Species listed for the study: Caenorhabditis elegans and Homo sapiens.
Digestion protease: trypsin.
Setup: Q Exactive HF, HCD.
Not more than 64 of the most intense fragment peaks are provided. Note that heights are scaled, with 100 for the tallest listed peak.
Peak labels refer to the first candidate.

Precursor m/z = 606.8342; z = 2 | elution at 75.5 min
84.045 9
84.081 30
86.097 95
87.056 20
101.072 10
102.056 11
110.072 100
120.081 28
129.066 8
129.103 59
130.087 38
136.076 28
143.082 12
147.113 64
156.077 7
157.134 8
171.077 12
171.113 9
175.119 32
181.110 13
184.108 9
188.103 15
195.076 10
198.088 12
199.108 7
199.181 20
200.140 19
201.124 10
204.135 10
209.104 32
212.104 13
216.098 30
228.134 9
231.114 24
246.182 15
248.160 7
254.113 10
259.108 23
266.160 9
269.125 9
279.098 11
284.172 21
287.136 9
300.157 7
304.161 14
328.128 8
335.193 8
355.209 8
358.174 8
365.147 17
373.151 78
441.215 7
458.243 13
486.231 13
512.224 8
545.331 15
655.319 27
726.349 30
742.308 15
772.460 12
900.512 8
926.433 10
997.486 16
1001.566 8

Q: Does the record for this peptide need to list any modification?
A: No, none.

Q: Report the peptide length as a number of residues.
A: Residue count: 11.

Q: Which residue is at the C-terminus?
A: K, lysine.

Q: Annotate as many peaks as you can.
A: 147.113 (y1 +K), 246.182 (y2 +V), 545.331 (y5 +AEV), 772.460 (y7 +NL), 900.512 (y8 +Q), 1001.566 (y9 +T), 212.104 (b2 +NP), 441.215 (b4 +TQ), 129.103 (y1-H2O), 130.087 (y1-NH3), 195.076 (b2-NH3), 87.056 (a1), 184.108 (a2), 300.157 (int. AEV), 84.045 (imm(E-H2O)), 84.081 (imm(K-NH3)), 86.097 (imm(L/I)), 101.072 (imm(Q)), 102.056 (imm(E))

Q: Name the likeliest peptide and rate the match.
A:
* NPTQNLAEVVK	firm